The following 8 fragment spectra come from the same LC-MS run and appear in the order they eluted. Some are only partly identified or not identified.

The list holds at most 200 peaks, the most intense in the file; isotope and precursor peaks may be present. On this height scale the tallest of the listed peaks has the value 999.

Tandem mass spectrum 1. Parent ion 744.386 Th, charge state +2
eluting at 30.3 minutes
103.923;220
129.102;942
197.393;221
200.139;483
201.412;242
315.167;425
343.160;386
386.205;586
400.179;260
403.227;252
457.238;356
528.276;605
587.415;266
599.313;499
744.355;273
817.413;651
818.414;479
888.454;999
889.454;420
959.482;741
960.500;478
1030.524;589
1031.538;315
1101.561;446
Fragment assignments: 403.227 -> y4 | 817.413 -> y9 | 888.454 -> y10 +A | 959.482 -> y11 +A | 1030.524 -> y12 +A | 1101.561 -> y13 +A | 200.139 -> b2 +AK | 315.167 -> b3 +D | 386.205 -> b4 +A | 457.238 -> b5 +A | 528.276 -> b6 +A | 599.313 -> b7 +A | 129.102 -> y1-H2O | 818.414 -> y9 13C | 889.454 -> y10 13C
Proposed peptides:
1) AKDAAAAAGASAQQAGK with an M+1 precursor, probability 0.99
Mods: none
Elemental formula: C60H103N21O23
Explained intensity: 76%
Protein match: Stress-induced protein KIN2 (KIN2, P31169)

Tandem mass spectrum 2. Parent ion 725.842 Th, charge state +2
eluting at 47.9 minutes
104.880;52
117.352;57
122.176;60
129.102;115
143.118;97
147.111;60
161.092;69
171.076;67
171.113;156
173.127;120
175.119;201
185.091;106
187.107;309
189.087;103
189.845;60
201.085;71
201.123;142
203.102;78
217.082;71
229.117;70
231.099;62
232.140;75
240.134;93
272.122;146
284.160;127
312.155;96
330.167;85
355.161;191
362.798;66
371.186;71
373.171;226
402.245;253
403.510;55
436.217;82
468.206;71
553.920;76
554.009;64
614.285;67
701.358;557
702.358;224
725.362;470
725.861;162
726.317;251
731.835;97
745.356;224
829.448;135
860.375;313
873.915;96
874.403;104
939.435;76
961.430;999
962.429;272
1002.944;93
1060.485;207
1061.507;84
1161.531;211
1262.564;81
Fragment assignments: 175.119 -> y1 +R | 232.140 -> y2 +G | 402.245 -> y4 +GL | 745.356 -> y7 +NNN(deam) | 860.375 -> y8 +D | 961.430 -> y9 +T | 189.087 -> b2 +TS | 614.285 -> y6-NH3 | 171.076 -> b2-H2O | 272.122 -> b3-H2O | 373.171 -> b4-H2O | 161.092 -> a2 | 143.118 -> int(GL-CO) | 171.113 -> int(GL) | 173.127 -> int(TV-CO) | 185.091 -> int(TT-H2O) | 201.123 -> int(TV) | 203.102 -> int(TT) | 217.082 -> int(TD) | 962.429 -> y9 13C
Proposed peptides:
1) TSTTVTDNNN(deam)GLGR, probability 0.95
Mods: deamidation on N10
Elemental formula: C56H95N19O26
Explained intensity: 44%

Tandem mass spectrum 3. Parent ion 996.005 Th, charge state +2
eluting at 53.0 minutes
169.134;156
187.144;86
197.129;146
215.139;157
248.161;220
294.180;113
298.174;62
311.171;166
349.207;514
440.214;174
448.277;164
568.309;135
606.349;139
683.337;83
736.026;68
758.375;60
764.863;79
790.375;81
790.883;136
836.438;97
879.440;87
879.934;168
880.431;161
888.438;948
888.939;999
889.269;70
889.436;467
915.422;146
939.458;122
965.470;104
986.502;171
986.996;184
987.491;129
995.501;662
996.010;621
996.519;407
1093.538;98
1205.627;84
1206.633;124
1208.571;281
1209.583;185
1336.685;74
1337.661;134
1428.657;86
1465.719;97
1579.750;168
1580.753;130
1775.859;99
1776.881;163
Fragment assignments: 248.161 -> y2 +TK | 349.207 -> y3 +T | 448.277 -> y4 +V | 606.349 -> y6 +SA | 836.438 -> y8 +TE | 965.470 -> y9 +E | 1093.538 -> y10 +Q | 1208.571 -> y11 +D | 1465.719 -> y13 +EK | 1579.750 -> y14 +N | 790.375 -> y14 2+ | 1775.859 -> y16 +PV | 888.438 -> y16 2+ | 215.139 -> b2 +LT | 879.440 -> y16-H2O 2+ | 879.934 -> y16-NH3 2+ | 197.129 -> b2-H2O | 294.180 -> b3-H2O | 187.144 -> a2 | 986.502 -> precursor-H2O 2+ | 995.501 -> precursor 2+ | 298.174 -> int(TPV) | 311.171 -> int(PVN) | 440.214 -> int(PVNE) | 568.309 -> int(PVNEK) | 683.337 -> int(PVNEKD) | 790.883 -> y14 2+ 13C | 880.431 -> y16-NH3 2+ 13C | 888.939 -> y16 2+ 13C | 889.436 -> y16 2+ 13C2 | 986.996 -> precursor-H2O 2+ 13C | 987.491 -> precursor-H2O 2+ 13C2 | 996.010 -> precursor 2+ 13C | 996.519 -> precursor 2+ 13C2 | 1209.583 -> y11 13C | 1580.753 -> y14 13C
Proposed peptides:
1) LTPVNEKDQETESAVTTK with an M+1 precursor, probability 0.99
Mods: none
Elemental formula: C83H140N22O34
Explained intensity: 86%

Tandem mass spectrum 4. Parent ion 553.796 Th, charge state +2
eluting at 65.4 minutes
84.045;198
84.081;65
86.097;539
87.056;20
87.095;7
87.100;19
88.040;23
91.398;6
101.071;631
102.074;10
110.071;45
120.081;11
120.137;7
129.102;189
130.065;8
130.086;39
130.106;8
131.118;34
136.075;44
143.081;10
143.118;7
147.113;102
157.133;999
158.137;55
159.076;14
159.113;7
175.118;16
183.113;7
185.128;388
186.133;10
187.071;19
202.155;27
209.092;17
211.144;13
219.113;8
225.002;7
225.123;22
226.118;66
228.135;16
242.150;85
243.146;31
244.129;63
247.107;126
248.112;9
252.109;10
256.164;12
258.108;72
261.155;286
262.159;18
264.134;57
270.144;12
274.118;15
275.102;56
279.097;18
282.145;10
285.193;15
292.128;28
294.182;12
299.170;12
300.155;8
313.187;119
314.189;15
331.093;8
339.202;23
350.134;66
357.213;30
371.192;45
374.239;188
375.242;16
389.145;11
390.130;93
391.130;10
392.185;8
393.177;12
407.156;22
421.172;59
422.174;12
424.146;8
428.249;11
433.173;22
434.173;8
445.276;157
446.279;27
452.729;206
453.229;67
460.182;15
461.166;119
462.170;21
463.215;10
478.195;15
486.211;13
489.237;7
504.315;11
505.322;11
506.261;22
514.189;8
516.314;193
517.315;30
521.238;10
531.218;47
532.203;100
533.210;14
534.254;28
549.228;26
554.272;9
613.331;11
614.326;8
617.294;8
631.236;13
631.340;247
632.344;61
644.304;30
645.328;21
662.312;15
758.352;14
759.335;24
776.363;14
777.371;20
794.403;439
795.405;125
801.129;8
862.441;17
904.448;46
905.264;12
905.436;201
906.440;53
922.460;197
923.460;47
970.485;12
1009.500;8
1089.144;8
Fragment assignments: 147.113 -> y1 +K | 261.155 -> y2 +N | 374.239 -> y3 +L | 445.276 -> y4 +A | 516.314 -> y5 +A | 631.340 -> y6 +D | 794.403 -> y7 +Y | 922.460 -> y8 +Q | 185.128 -> b2 +AL | 313.187 -> b3 +Q | 662.312 -> b6 +YDA | 129.102 -> y1-H2O | 130.086 -> y1-NH3 | 243.146 -> y2-H2O | 244.129 -> y2-NH3 | 357.213 -> y3-NH3 | 428.249 -> y4-NH3 | 613.331 -> y6-H2O | 777.371 -> y7-NH3 | 904.448 -> y8-H2O | 905.436 -> y8-NH3 | 452.729 -> y8-H2O 2+ | 644.304 -> b6-H2O | 157.133 -> a2 | 285.193 -> a3 | 143.081 -> int(AA) | 159.076 -> int(DA-CO) | 187.071 -> int(DA) | 228.135 -> int(LN) | 242.150 -> int(LQ) | 256.164 -> int(AAL) | 258.108 -> int(DAA) | 264.134 -> int(QY-CO) | 279.097 -> int(YD) | 292.128 -> int(QY) | 299.170 -> int(ALN) | 350.134 -> int(YDA) | 371.192 -> int(DAAL) | 407.156 -> int(QYD) | 421.172 -> int(YDAA) | 478.195 -> int(QYDA) | 84.045 -> Q-NH3 immonium | 84.081 -> K-NH3 immonium | 86.097 -> L/I immonium | 87.056 -> N immonium | 88.040 -> D immonium | 101.071 -> Q immonium | 136.075 -> Y immonium | 87.100 -> L/I immonium 13C | 102.074 -> Q immonium 13C | 130.106 -> y1-H2O 13C | 158.137 -> a2 13C | 186.133 -> b2 13C | 262.159 -> y2 13C | 314.189 -> b3 13C | 375.242 -> y3 13C | 422.174 -> int(YDAA) 13C | 446.279 -> y4 13C | 453.229 -> y8-H2O 2+ 13C | 517.315 -> y5 13C | 632.344 -> y6 13C | 795.405 -> y7 13C | 906.440 -> y8-NH3 13C | 923.460 -> y8 13C
Proposed peptides:
1) ALQYDAALNK, probability 0.99
Mods: none
Elemental formula: C49H79N13O16
Explained intensity: 83%
Specificity: one end was not made by the enzyme

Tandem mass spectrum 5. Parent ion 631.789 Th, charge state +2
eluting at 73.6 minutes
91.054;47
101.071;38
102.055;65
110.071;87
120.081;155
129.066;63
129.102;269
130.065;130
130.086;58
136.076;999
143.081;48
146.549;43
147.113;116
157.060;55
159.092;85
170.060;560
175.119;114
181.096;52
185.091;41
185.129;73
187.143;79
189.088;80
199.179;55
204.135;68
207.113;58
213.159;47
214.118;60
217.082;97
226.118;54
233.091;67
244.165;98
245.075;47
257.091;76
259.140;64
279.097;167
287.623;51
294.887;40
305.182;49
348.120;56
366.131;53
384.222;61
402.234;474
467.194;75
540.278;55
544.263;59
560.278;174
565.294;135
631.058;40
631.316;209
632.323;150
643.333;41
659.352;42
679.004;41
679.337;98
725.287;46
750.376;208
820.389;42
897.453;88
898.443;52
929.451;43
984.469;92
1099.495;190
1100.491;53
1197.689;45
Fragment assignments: 147.113 -> y1 +K | 204.135 -> y2 +G | 305.182 -> y3 +T | 402.234 -> y4 +P | 565.294 -> y5 +Y | 679.337 -> y6 +N | 750.376 -> y7 +A | 897.453 -> y8 +F | 984.469 -> y9 +S | 1099.495 -> y10 +N(deam) | 279.097 -> b2 +YN(deam) | 366.131 -> b3 +S | 129.102 -> y1-H2O | 130.086 -> y1-NH3 | 384.222 -> y4-H2O | 348.120 -> b3-H2O | 120.081 -> F immonium | 136.076 -> Y immonium | 1100.491 -> y10 13C
Proposed peptides:
1) YN(deam)SFANYPTGK, probability 0.99
Mods: deamidation on N2
Elemental formula: C58H79N13O19
Explained intensity: 49%

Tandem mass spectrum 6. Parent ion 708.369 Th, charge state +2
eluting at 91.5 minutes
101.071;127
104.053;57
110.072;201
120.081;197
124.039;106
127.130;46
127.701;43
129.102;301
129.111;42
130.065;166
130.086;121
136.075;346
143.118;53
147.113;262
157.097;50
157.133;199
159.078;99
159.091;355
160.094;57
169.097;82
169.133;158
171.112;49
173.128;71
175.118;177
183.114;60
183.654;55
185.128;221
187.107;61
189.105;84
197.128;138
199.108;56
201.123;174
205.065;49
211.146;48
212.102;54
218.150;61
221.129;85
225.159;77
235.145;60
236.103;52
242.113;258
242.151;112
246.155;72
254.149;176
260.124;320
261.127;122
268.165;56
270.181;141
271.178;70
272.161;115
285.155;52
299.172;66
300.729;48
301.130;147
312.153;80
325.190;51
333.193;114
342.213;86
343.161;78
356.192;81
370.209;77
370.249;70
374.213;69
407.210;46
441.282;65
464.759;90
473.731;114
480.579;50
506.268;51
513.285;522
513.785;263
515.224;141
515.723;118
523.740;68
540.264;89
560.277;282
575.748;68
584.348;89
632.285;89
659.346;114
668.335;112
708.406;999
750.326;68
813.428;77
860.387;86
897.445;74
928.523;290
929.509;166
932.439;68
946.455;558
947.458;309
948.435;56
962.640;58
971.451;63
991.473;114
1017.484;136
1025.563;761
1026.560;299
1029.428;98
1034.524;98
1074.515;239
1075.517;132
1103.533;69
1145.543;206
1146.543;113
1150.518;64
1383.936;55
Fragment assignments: 147.113 -> y1 +K | 506.268 -> y4 +VME | 750.326 -> y6 +DE | 946.455 -> y8 +PV | 473.731 -> y8 2+ | 1017.484 -> y9 +A | 1074.515 -> y10 +G | 1145.543 -> y11 +A | 157.097 -> b2 +VG | 270.181 -> b3 +I | 130.086 -> y1-NH3 | 129.102 -> a2 | 104.053 -> M immonium | 947.458 -> y8 13C | 1075.517 -> y10 13C | 1146.543 -> y11 13C
Proposed peptides:
1) VGIAGAPVDEVMEK with an M+1 precursor, probability 0.99
Mods: none
Elemental formula: C61H103N15O21S
Explained intensity: 19%

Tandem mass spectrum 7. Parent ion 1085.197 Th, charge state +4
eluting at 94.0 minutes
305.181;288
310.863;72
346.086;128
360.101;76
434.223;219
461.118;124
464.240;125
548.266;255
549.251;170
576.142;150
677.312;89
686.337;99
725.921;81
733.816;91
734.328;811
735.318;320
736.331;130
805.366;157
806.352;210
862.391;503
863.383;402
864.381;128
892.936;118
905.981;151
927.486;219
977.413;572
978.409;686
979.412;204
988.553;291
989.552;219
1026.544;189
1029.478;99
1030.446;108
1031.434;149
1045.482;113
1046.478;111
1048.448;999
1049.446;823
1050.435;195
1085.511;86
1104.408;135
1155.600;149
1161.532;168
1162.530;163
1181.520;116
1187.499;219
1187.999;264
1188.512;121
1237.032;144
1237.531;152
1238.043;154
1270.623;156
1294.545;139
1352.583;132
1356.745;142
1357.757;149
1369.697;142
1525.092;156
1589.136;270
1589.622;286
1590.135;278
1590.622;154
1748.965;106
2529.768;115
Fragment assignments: 305.181 -> y3 +ASK | 434.223 -> y4 +E | 548.266 -> y5 +N | 677.312 -> y6 +E | 734.328 -> y7 +G | 805.366 -> y8 +A | 862.391 -> y9 +G | 977.413 -> y10 +D | 1048.448 -> y11 +A | 1161.532 -> y12 +I | 927.486 -> b8 | 464.240 -> b8 2+ | 1026.544 -> b9 +V | 1155.600 -> b10 +E | 1270.623 -> b11 +D | 1369.697 -> b12 +V | 892.936 -> b16 2+ | 1187.499 -> b21 2+ | 1237.032 -> b22 2+ +V | 1294.545 -> b23 2+ +D | 863.383 -> b23 3+ | 978.409 -> b26 3+ +DDD | 1589.136 -> b28 2+ +DE | 1030.446 -> y11-H2O | 1031.434 -> y11-NH3 | 346.086 -> int(DDD) | 360.101 -> int(EN(deam)D) | 1049.446 -> y11 13C | 1162.530 -> y12 13C | 1187.999 -> b21 2+ 13C | 1237.531 -> b22 2+ 13C | 1238.043 -> b22 2+ 13C2
Proposed peptides:
1) LQKEN(deam)DVVVEDVKDGDEDDDDVDDDDDEIADGAGENEASK, probability 0.90
2) LQ(deam)KENDVVVEDVKDGDEDDDDVDDDDDEIADGAGENEASK, probability 0.05
The fragments leave the site open.
Mods: deamidation on N5
Elemental formula: C172H265N45O86
Explained intensity: 65%
Protein match: Nascent polypeptide-associated complex subunit alpha-like protein 4 (At4g10480, Q9SZY1)

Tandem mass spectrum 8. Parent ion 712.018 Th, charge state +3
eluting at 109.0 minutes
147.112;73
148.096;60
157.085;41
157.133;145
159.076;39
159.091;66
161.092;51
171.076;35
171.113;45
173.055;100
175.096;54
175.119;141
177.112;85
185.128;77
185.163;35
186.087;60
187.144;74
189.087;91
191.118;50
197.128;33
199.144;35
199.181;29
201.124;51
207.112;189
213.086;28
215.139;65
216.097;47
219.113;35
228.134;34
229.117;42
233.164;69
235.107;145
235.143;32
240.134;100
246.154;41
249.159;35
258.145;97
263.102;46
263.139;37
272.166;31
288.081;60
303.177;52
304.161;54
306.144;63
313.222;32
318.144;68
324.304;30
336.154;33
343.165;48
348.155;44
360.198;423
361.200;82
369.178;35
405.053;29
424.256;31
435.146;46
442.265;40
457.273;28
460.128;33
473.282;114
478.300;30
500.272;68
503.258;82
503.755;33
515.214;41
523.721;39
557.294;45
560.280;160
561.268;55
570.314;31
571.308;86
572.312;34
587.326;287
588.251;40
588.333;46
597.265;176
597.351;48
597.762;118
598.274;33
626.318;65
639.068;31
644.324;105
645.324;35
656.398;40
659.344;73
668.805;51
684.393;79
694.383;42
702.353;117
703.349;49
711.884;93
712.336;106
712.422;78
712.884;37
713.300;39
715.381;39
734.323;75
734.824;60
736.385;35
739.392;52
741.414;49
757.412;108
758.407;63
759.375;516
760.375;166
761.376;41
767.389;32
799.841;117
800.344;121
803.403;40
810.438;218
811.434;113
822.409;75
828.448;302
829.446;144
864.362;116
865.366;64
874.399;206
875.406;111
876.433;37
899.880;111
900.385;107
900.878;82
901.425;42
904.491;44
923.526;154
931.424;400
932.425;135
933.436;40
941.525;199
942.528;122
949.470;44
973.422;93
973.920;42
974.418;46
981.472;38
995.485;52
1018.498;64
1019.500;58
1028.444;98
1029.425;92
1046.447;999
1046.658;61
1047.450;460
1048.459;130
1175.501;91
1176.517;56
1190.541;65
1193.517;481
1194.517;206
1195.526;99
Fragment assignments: 175.119 -> y1 +R | 303.177 -> y2 +Q | 360.198 -> y3 +G | 473.282 -> y4 +I | 587.326 -> y5 +N | 702.353 -> y6 +D | 759.375 -> y7 +G | 874.399 -> y8 +D | 931.424 -> y9 +G | 1046.447 -> y10 +N(deam) | 1193.517 -> y11 +F | 597.265 -> y11 2+ | 185.128 -> b2 +AI | 313.222 -> b3 +K | 442.265 -> b4 +E | 571.308 -> b5 +E | 684.393 -> b6 +L | 741.414 -> b7 +G | 828.448 -> b8 +S | 941.525 -> b9 +I | 343.165 -> y6-NH3 2+ | 1028.444 -> y10-H2O | 1029.425 -> y10-NH3 | 515.214 -> y10-NH3 2+ | 1175.501 -> y11-H2O | 588.251 -> y11-H2O 2+ | 424.256 -> b4-H2O | 810.438 -> b8-H2O | 923.526 -> b9-H2O | 157.133 -> a2 | 656.398 -> a6 | 171.113 -> int(LG) | 173.055 -> int(N(deam)G) | 186.087 -> int(GQ) | 201.124 -> int(SI) | 228.134 -> int(NI) | 235.107 -> int(FN(deam)-CO) | 240.134 -> int(KE-H2O) | 258.145 -> int(KE) | 263.102 -> int(FN(deam)) | 288.081 -> int(N(deam)GD) | 500.272 -> int(IKEE) | 361.200 -> y3 13C | 572.312 -> b5 13C | 588.333 -> y5 13C | 597.762 -> y11 2+ 13C | 760.375 -> y7 13C | 761.376 -> y7 13C2 | 811.434 -> b8-H2O 13C | 829.446 -> b8 13C | 875.406 -> y8 13C | 932.425 -> y9 13C | 933.436 -> y9 13C2 | 942.528 -> b9 13C | 1047.450 -> y10 13C | 1048.459 -> y10 13C2 | 1194.517 -> y11 13C | 1195.526 -> y11 13C2
Proposed peptides:
1) AIKEELGSIFN(deam)GDGDNIGQR, probability 0.40

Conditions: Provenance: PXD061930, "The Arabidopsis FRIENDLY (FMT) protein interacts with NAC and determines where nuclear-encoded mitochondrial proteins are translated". The sample under study is from Arabidopsis thaliana. The sample: material: seedlings; time: 8 days growth, 6 h biotin labelling; medium: liquid medium; extract: streptavidin-purified biotinylated proteins, on-bead trypsin digest. The proteins underwent trypsin digestion. Instrument = Q Exactive Plus.